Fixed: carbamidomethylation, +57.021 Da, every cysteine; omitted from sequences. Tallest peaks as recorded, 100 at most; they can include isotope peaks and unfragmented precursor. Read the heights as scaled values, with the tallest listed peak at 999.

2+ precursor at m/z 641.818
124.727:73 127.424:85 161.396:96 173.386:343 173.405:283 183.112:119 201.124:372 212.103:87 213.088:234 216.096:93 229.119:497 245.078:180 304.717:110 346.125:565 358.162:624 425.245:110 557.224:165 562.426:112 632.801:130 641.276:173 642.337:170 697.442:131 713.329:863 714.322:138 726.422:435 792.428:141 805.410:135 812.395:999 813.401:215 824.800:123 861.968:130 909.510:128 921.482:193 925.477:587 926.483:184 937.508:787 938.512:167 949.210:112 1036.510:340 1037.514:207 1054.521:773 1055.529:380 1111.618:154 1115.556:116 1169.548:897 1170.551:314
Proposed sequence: IDELVRPNPDD, 99%
PTMs: none
Elemental formula: C54H87N15O21
Source protein: Isoleucine--tRNA ligase (ileS, A0A0D8FWJ5)
Protein's organism: Ferrimicrobium acidiphilum
Neutral mass: 1281.621 Da
Peptide ends: one end was not made by the enzyme
Residues the ladder does not order: P7-N8, P9-D11
Peak identities:
  812.40 y(7)
  1169.55 y(10)
  713.33 y(6)
  937.51 b(8)
  1054.52 y(9)
  358.16 b(3)
  925.48 y(8)
  346.13 y(3)
  229.12 b(2)
  726.42 b(6)
  1055.53 y(9) isotope
  201.12 a(2)
  1036.51 y(9)-H2O
  1170.55 y(10) isotope
  213.09 PD internal
  813.40 y(7) isotope
  1037.51 y(9)-H2O isotope
  926.48 y(8) isotope
  245.08 DE internal
  938.51 b(8) isotope
  557.22 y(5)
  212.10 PN internal

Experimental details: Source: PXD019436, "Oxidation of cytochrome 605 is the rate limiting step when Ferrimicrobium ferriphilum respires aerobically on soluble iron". Taxonomy: Ferrimicrobium acidiphilum DSM 19497. Recorded for this sample: run type: fraction series; strain: DSM 19497; material: cells; fraction: basic reverse phase fraction 04. Protein digestion was performed with trypsin. Acquisition details: instrument Orbitrap Fusion, fragmentation HCD.